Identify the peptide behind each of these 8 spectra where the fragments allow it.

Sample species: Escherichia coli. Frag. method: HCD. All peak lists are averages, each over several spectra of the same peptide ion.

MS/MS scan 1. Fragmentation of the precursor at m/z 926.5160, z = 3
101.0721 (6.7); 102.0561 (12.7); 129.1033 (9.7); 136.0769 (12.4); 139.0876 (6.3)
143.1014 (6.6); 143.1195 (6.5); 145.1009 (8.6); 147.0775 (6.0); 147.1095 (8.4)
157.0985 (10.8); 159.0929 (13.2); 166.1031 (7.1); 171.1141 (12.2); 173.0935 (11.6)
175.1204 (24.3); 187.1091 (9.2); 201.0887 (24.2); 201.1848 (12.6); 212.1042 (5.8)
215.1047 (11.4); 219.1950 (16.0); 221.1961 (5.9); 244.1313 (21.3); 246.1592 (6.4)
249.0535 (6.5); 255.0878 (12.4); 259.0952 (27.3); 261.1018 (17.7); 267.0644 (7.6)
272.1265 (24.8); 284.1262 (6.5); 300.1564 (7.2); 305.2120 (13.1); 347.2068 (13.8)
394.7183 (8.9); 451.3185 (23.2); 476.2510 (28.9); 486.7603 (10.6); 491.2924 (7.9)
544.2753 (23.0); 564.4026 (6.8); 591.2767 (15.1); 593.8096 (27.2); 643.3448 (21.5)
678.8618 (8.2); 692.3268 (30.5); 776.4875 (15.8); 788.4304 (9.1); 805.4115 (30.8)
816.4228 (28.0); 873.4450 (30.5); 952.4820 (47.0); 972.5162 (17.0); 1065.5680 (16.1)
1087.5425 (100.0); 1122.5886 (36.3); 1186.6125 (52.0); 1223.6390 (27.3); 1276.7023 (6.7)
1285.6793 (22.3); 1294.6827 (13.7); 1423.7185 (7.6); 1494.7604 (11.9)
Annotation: immonium Q 101.07, immonium E 102.06, immonium W 159.09, whole tag 305.21, y1 451.32, y4 776.49, y11++ 816.42, y17++ 1186.61
Candidate peptides:
  [+304.2054]-TLWNVLDELDQAWLPVEK[+304.2054] [60%]
  [+304.2054]-ENFRPGDRVRGVLYSVRPEAR [10%]
The fragments do not clearly separate these candidates.

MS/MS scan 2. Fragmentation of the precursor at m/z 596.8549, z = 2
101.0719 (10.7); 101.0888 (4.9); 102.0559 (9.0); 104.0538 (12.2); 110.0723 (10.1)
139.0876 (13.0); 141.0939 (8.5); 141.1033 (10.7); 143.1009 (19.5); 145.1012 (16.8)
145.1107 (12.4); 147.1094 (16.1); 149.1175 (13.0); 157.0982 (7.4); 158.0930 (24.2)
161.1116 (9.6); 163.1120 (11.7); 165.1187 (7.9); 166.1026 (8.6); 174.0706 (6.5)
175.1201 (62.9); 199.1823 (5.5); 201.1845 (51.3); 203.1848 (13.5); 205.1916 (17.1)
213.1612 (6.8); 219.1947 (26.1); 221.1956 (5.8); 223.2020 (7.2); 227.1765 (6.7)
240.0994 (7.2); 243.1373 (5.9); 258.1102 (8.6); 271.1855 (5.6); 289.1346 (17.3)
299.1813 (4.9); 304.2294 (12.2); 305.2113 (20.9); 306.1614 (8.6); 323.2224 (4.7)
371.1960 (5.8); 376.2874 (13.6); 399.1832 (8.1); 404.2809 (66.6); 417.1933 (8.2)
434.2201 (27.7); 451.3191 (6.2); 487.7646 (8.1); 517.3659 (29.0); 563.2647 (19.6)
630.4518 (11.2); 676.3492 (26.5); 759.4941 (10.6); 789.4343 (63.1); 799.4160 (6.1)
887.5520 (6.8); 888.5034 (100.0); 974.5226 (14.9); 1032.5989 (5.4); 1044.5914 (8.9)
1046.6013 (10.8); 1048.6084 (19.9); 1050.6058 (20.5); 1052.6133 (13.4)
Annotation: immonium Q 101.07, immonium E 102.06, immonium M 104.05, y1-NH3 158.09, y1 175.12, y2-NH3 289.13, whole tag 305.21, y2 306.16, internal-IEQ 371.20, a1 376.29, b1 404.28, y3-NH3 417.19, y3 434.22, b2 517.37, y4 563.26, b3 630.45, y5 676.35, b4 759.49, y6 789.43, b5 887.55
Candidate peptides:
  [+304.2054]-VLIEQMR [99%]

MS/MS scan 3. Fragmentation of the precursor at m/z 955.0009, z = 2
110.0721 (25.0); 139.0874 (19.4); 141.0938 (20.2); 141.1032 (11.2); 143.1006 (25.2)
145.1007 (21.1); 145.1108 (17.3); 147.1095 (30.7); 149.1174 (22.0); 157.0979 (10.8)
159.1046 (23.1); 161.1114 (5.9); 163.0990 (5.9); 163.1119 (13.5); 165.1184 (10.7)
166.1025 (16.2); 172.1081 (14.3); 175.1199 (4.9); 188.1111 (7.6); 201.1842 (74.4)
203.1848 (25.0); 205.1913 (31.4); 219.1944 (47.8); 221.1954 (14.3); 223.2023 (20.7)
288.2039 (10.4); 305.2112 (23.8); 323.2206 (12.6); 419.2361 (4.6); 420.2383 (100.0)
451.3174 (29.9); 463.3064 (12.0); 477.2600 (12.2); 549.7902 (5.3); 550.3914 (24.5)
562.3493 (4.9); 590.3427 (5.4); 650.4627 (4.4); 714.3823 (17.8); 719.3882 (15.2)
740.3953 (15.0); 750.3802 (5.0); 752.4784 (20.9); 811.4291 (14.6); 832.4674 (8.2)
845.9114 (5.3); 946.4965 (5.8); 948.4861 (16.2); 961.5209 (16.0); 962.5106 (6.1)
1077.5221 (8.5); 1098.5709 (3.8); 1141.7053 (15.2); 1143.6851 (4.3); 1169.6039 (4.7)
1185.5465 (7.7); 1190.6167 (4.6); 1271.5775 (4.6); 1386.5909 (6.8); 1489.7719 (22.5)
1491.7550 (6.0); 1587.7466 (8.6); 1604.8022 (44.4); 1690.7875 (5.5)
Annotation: immonium H 110.07, whole tag 305.21, b1 420.24, y1 451.32, b2 477.26, b7++ 549.79, a3 562.35, b3 590.34, b4 719.39, y3 740.40, y4 811.43, b5 832.47, parent-NH3++ 946.50, y5 948.49, b6 961.52, b6 iso1 962.51, y6 1077.52, b7 1098.57, b8 1169.60, y7 1190.62, y10 1489.77
Candidate peptides:
  [+304.2054]-N[+0.9840]GIEIEHAC[+57.0215]EK[+304.2054] [99%]

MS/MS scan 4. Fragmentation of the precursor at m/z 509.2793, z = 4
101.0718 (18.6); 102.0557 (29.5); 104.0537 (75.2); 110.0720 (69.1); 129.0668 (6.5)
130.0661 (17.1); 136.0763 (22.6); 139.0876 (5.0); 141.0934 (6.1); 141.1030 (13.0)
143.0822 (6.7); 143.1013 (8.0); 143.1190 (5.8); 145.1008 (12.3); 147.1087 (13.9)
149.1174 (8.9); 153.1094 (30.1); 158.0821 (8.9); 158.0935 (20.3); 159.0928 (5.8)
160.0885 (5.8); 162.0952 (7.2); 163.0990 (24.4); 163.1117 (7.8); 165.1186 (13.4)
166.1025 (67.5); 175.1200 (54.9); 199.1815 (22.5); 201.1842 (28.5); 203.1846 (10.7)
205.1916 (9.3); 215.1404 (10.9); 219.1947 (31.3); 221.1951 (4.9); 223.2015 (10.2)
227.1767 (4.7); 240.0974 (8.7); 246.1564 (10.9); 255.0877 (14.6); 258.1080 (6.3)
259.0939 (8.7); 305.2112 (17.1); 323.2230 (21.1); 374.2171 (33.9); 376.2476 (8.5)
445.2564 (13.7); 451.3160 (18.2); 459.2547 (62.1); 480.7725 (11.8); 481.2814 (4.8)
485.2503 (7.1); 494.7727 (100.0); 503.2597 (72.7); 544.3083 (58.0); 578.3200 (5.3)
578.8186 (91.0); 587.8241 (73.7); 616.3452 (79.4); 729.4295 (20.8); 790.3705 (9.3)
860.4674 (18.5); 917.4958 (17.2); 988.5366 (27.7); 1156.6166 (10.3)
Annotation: immonium Q 101.07, immonium E 102.06, immonium M 104.05, y1-NH3 158.09, y1 175.12, internal-LL-CO 199.18, internal-LL 227.18, internal-EQ-H2O 240.10, y2 246.16, internal-EQ 258.11, whole tag 305.21, y3 374.22, internal-SMLL 445.26, b5++ 459.25, y4-H2O 485.25, b6++ 494.77, y4 503.26, b7++ 544.31, b8-H2O++ 578.82, b8++ 587.82, y5 616.35, y6 729.43, y7 860.47, b5 917.50, b6 988.54, b8-H2O 1156.62
Candidate peptides:
  [+304.2054]-RPETEAVSMLLEQAR [99%]

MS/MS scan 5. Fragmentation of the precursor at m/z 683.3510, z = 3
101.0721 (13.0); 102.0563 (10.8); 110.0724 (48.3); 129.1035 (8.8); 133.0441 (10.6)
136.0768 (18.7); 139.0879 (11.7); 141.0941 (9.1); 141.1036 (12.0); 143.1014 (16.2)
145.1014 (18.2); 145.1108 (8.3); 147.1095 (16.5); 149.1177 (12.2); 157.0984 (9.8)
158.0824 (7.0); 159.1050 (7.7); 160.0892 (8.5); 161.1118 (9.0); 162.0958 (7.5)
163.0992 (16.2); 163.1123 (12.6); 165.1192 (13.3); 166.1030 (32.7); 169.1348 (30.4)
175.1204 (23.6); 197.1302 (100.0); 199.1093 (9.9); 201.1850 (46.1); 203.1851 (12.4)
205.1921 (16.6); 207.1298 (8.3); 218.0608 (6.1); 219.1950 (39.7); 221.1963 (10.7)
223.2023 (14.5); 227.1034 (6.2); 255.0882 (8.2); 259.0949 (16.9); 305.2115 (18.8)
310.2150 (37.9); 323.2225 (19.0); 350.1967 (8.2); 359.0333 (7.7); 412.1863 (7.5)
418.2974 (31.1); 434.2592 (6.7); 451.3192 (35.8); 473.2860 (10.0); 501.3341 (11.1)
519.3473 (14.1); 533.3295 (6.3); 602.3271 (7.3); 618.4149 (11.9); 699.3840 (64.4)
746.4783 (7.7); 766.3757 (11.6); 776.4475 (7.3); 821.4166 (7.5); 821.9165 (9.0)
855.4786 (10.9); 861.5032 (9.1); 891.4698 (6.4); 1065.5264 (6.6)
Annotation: immonium Q 101.07, immonium E 102.06, immonium C(cam) 133.04, y1 175.12, whole tag 305.21, y6++ 350.20, b1 418.30, y4 473.29, b2-H2O 501.33, b2 519.35, y5 602.33, b3 618.41, y6 699.38, b4 746.48, y8 855.48, b5 861.50
Candidate peptides:
  [+304.2054]-LTVQDN[+0.9840]GC[+57.0215]GVPENAIR [99%]

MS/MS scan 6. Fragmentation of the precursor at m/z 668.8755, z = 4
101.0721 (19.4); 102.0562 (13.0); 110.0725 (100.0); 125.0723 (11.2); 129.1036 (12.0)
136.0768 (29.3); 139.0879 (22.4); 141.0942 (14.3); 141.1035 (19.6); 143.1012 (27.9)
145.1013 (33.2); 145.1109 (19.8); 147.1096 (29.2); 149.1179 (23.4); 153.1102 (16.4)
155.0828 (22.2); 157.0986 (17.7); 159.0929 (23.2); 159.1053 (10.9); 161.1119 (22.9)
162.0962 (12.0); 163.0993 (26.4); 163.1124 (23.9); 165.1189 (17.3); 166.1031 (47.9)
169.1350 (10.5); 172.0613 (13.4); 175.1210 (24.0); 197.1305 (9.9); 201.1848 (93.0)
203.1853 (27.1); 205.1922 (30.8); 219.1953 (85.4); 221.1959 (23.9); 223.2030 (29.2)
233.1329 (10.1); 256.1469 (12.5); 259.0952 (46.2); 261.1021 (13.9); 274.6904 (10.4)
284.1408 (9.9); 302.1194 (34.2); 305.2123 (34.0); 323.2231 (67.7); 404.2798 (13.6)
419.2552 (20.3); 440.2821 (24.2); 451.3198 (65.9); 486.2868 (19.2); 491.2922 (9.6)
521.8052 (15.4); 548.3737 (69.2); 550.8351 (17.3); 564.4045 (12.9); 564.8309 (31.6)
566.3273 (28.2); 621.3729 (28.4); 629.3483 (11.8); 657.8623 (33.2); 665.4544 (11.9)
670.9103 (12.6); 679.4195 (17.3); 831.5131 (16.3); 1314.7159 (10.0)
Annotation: immonium E 102.06, immonium W 159.09, y2++ 274.69, whole tag 305.21, y1 451.32, b7++ 486.29, b8++ 521.81, y2 548.37, b11++ 629.35, b12++ 657.86, y4 831.51, b12 1314.72
Candidate peptides:
  [+304.2054]-RAEAAPAATGGGIPGM[+15.9949]LPWPK[+304.2054] [90%]

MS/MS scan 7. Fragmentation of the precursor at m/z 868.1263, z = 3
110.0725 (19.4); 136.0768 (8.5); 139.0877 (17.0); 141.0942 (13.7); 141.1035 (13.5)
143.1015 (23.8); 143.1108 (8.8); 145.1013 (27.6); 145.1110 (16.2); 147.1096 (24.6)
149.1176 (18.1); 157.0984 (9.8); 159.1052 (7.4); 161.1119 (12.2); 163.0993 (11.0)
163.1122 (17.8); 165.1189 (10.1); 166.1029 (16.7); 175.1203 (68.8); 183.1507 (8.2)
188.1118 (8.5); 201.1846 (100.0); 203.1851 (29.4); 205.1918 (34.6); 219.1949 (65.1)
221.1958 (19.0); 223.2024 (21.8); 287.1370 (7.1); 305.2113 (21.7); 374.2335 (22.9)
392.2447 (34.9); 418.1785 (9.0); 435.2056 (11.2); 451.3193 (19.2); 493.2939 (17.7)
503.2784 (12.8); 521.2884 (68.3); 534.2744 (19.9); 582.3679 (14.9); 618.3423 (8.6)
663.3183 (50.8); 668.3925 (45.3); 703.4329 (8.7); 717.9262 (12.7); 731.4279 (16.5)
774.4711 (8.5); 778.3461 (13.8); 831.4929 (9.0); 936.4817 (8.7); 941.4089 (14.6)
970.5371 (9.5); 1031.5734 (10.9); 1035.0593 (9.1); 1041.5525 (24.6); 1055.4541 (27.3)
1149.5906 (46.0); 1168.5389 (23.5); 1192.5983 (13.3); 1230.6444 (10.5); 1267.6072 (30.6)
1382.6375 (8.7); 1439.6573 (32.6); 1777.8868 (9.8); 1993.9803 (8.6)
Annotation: immonium Y 136.08, y1 175.12, y2-NH3 287.14, whole tag 305.21, b1 392.24, y3-NH3 418.18, y3 435.21, a2 493.29, b2-H2O 503.28, b2 521.29, y4 534.27, b5++ 582.37, b3 618.34, y5 663.32, b7++ 668.39, a4 703.43, b8++ 717.93, b4 731.43, b9++ 774.47, y6 778.35, b10++ 831.49, y13++ 936.48, y7 941.41, b12++ 970.54, b13++ 1035.06, y15++ 1041.55, y8 1055.45, y9 1168.54, y10 1267.61, y11 1382.64, y12 1439.66
Candidate peptides:
  [+304.2054]-SEPIK[+304.2054]GDVLNYDEVMER [99%]

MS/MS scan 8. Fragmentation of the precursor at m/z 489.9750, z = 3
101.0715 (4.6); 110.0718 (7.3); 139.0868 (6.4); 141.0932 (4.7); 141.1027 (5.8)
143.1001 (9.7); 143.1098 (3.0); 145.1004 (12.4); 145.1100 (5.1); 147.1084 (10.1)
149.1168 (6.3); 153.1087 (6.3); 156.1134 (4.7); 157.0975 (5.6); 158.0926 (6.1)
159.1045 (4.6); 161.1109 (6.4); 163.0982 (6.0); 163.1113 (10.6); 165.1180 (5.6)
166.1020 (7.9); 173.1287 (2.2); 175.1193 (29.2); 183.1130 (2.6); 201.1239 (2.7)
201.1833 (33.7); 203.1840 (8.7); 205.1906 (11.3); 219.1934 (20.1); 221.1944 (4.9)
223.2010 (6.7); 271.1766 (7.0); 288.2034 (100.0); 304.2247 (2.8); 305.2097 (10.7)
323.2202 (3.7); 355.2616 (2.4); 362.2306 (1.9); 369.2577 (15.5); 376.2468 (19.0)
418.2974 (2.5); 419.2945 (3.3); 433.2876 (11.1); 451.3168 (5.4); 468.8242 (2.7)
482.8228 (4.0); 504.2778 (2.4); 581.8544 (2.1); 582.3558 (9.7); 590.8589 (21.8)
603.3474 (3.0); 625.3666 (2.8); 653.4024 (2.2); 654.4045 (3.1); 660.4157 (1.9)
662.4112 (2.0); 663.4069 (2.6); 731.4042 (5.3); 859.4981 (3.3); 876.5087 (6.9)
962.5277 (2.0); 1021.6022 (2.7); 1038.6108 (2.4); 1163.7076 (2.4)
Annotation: immonium Q 101.07, y1-NH3 158.09, internal-VT-CO 173.13, y1 175.12, internal-VT-H2O 183.11, internal-VT 201.12, y2-NH3 271.18, y2 288.20, whole tag 305.21, b1++ 369.26, b2++ 433.29, b3++ 482.82, y4 504.28, b5-H2O++ 581.85, b5-NH3++ 582.36, b5++ 590.86, y5 603.35, y6 731.40
Candidate peptides:
  [+304.2054]-K[+304.2054]QVTDLR [99%]